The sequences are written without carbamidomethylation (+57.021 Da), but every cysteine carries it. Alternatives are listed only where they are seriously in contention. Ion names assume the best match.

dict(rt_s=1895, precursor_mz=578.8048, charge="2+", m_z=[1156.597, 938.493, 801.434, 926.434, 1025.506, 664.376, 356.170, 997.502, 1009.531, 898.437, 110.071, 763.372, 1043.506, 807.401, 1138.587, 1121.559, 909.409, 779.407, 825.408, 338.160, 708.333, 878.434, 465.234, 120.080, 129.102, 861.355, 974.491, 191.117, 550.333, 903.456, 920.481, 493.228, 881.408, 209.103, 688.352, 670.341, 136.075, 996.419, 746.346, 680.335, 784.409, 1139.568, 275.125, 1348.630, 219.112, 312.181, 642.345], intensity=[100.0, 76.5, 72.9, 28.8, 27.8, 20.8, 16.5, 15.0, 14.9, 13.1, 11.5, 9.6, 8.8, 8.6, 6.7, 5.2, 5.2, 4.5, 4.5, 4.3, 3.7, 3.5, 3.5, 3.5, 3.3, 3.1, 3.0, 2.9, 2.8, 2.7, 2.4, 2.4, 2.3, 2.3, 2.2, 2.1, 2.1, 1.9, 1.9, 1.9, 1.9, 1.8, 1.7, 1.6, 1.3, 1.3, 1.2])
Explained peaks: y4 550.333, y5 664.376, y6 801.434, y7 938.493, y8 1009.531, b2 219.112, b3 356.170, b4 493.228, b6 763.372, b7 926.434, b8 1025.506, y6-NH3 784.409, b3-H2O 338.160, b6-NH3 746.346, b7-NH3 909.409, a2 191.117, a4 465.234, a7 898.437, a8 997.502, precursor 1156.597, AH internal 209.103, HH internal 275.125, imm. H 110.071, imm. F 120.080, imm. Y 136.075
Likeliest peptide: FAHHNRYVL
Assignment confidence: almost certain, 99%
Calculated monoisotopic mass: 1155.5938 Da
Precursor mass error: +1.1 ppm
Matched intensity: 85%
Bonds covered: 8 of 8
Precursor neutral mass: 1155.595 Da
Order not fixed by the main ion series: none

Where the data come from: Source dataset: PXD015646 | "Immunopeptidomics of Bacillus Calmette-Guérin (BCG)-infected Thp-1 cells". Recorded for this sample: organism: Homo sapiens infected with Mycobacterium bovis BCG; strain: THP-1; material: macrophage-like cells (PMA-differentiated); treatment: infection with BCG-GFP; extract: HLA class I-bound peptides (W6/32 immunoprecipitation); fraction: pooled odd HPLC fractions. Data were acquired on peptides that had not been treated with a protease. Instrument: Orbitrap Fusion Lumos.